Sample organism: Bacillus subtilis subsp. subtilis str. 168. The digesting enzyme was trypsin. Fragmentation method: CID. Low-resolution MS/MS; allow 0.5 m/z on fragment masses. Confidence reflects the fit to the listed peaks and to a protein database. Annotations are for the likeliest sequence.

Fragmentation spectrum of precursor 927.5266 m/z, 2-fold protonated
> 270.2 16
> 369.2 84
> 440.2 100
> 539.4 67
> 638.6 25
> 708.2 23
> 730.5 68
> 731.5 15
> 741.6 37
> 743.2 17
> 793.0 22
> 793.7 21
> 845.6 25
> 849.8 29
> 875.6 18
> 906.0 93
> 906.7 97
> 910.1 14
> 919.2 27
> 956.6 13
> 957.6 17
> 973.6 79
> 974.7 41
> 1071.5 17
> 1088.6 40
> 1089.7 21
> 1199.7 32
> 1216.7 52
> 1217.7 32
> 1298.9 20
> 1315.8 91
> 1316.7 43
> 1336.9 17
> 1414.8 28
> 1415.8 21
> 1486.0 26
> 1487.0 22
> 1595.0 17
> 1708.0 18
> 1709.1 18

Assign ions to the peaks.
m/z 730.5: y6+
m/z 845.6: y7+
m/z 973.6: y8+
m/z 1088.6: y9+
m/z 1216.7: y10+
m/z 1315.8: y11+
m/z 1414.8: y12+
m/z 708.2: y12++
m/z 1486.0: y13+
m/z 793.0: y14++
m/z 849.8: y15++
m/z 270.2: b2+
m/z 369.2: b3+
m/z 440.2: b4+
m/z 539.4: b5+
m/z 638.6: b6+
m/z 741.6: b13++
m/z 1595.0: b14+
m/z 1708.0: b15+
m/z 956.6: y8-NH3+
m/z 1071.5: y9-NH3+
m/z 1199.7: y10-NH3+
m/z 731.5: y6+ isotope
m/z 974.7: y8+ isotope
m/z 1089.7: y9+ isotope
m/z 1217.7: y10+ isotope
m/z 1316.7: y11+ isotope
m/z 1415.8: y12+ isotope
m/z 1487.0: y13+ isotope
m/z 1709.1: b15+ isotope

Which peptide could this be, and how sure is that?
[+43.0058]-LIVAVVQDQDSNRLLK
Assignment confidence: very likely
Not ruled out: -

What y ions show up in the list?
y6, y7, y8, y9, y10, y11, y12, y13, y14 and y15.

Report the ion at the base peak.
The annotation at m/z 440.2 is b4+, which stands for the first 4 residues (LIVA), charge 1+.

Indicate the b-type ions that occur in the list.
b2, b3, b4, b5, b6, b13, b14 and b15.